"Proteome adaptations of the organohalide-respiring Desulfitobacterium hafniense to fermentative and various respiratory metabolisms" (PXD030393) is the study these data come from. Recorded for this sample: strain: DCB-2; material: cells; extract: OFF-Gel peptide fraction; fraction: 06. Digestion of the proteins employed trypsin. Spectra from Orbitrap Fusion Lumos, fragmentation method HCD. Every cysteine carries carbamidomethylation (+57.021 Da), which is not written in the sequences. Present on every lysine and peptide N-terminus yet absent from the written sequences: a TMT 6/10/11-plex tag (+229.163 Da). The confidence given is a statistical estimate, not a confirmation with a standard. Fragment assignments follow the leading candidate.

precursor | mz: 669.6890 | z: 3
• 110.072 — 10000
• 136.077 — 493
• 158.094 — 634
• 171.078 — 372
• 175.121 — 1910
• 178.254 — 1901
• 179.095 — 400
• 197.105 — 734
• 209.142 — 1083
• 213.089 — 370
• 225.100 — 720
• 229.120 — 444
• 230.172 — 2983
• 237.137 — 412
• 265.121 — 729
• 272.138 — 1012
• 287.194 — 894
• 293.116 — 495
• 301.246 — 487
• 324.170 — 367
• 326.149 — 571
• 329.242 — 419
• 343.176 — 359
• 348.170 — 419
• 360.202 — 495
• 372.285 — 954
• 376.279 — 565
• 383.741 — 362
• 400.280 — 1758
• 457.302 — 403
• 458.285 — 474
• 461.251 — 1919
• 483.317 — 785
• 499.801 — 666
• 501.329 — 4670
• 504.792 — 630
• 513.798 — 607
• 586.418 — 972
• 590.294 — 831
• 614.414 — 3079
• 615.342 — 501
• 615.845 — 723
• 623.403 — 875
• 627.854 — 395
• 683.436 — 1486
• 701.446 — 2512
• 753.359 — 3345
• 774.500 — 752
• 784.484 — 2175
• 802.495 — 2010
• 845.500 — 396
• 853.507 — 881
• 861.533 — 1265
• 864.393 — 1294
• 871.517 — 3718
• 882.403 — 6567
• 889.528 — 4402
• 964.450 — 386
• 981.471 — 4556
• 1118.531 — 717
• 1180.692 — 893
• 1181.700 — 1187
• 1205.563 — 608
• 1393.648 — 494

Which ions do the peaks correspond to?
110.072 imm(H)
882.403 y_7
501.329 b_3
981.471 y_8
889.528 b_7
871.517 b_7-18
753.359 y_6
614.414 b_4
230.172 intact tag
701.446 b_5
784.484 b_6-18
802.495 b_6
461.251 y_4
175.121 y_1
400.280 b_2
683.436 b_5-18
864.393 y_7-18
861.533 a_7
209.142 internal HV-28
272.138 y_2-17
586.418 a_4
372.285 a_2
287.194 b_1
590.294 y_5
483.317 b_3-18
774.500 a_6
197.105 internal SH-28
265.121 internal EY-28
225.100 internal SH
1118.531 y_9
158.094 y_1-17
504.792 b_8-18^2
1205.563 y_10
513.798 b_8^2
326.149 internal TSH
293.116 internal EY
360.202 y_3
1393.648 y_12
136.077 imm(Y)
229.120 internal VE
237.137 internal HV
627.854 b_10^2
964.450 y_8-17
324.170 internal SHV
343.176 y_3-17

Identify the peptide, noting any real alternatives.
{"GITISTSHVEYETANR": "99%"}

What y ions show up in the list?
y1, y3, y4, y5, y6, y7, y8, y9, y10 and y12.

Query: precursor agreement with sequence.
The expected m/z is 669.6830, making the error +9.0 ppm.

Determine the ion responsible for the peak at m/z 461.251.
Ion: y_4. m/z: 461.251. Corresponds to the last 4 residues (TANR), charge 1+.